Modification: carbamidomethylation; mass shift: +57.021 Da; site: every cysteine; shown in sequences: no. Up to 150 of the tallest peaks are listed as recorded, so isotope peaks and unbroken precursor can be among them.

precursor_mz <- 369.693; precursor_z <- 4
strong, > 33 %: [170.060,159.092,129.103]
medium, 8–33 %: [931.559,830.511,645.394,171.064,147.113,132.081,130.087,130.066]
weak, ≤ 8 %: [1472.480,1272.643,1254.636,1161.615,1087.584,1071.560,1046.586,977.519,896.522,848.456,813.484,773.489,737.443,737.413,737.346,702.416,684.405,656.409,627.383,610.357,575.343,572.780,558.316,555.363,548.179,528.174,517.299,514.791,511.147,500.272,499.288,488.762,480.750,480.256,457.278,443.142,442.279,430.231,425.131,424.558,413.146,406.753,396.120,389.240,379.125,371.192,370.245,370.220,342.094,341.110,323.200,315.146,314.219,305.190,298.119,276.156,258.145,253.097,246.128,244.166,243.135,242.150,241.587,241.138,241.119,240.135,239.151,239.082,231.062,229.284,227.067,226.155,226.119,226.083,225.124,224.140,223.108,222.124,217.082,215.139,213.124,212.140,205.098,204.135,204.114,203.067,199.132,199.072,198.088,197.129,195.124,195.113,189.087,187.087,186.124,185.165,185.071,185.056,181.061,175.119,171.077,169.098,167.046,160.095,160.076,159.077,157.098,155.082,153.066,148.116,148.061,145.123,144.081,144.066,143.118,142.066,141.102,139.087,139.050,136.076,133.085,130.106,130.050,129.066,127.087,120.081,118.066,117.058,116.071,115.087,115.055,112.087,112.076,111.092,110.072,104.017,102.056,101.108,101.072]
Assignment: WQDDTGKKQLEK (prob. 99%)
Modifications: none
Molecular formula: C64H102N18O22
Calculated mass: 1474.7416 Da
From protein: Large ribosomal subunit protein uL3 (Rpl3, P27659)
Species: Mus musculus
Precursor neutral mass: 1474.743 Da
Peak labels:
101.072: immonium Q
101.108: immonium K
102.056: immonium E
129.103: y1-H2O
130.087: y1-NH3
147.113: y1
148.116: y1 isotope
159.092: immonium W
160.095: immonium W isotope
195.124: y3++
258.145: y2-H2O
276.156: y2
298.119: b2-NH3
314.219: internal GKK
315.146: b2
323.200: y5++
370.245: internal KQL
371.192: internal QLE
389.240: y3
406.753: y7-H2O++
413.146: b3-NH3
442.279: internal GKKQ
457.278: y8-H2O++
499.288: y4-H2O
500.272: y4-NH3
514.791: y9-H2O++
517.299: y4
528.174: b4-NH3
627.383: y5-H2O
645.394: y5
773.489: y6
813.484: y7-NH3
830.511: y7
931.559: y8
1046.586: y9
1161.615: y10
1272.643: y11-NH3

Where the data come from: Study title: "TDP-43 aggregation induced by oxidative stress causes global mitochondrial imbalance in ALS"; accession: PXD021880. Sample species: Mus musculus. The digestion used trypsin. MS instrument: Q Exactive HF. The peak lists were processed by MaxQuant, which moves fragments of known charge to their 1+ m/z.